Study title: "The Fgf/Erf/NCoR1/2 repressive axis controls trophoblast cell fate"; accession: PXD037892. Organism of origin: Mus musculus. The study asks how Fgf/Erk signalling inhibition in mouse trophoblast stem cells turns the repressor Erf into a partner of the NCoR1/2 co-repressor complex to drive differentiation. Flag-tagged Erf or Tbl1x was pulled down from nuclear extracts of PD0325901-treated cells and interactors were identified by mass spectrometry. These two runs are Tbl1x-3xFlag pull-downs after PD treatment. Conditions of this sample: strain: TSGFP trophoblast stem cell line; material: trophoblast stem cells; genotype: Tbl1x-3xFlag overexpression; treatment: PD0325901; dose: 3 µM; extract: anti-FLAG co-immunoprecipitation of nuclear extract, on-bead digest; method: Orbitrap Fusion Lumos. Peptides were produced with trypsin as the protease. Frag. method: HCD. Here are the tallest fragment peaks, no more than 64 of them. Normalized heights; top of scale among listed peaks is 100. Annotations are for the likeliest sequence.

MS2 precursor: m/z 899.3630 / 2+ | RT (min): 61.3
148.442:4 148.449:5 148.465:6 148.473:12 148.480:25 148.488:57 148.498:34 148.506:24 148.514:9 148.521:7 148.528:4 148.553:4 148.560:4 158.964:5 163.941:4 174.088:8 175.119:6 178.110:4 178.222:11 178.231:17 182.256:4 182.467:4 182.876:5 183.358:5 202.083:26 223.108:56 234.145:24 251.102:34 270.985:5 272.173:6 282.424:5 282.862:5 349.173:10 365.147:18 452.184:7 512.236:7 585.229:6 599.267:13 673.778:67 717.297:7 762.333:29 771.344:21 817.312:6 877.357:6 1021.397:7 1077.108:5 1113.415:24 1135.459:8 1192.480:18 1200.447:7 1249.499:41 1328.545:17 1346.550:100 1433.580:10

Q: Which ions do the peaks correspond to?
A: {"234.145": "y2", "349.173": "y3", "512.236": "y4", "599.267": "y5", "762.333": "y6", "877.357": "y7", "1135.459": "y11", "1192.480": "y12", "1249.499": "y13", "1346.550": "y14", "673.778": "y14²⁺", "1433.580": "y15", "717.297": "y15²⁺", "251.102": "b2", "365.147": "b3", "452.184": "b4", "1328.545": "y14-H2O", "817.312": "b10-NH3", "223.108": "a2", "174.088": "internal-NS-CO", "202.083": "internal-NS"}

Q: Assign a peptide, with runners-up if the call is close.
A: SYNSPGGGGGSDYSYDSK
P(correct): 99%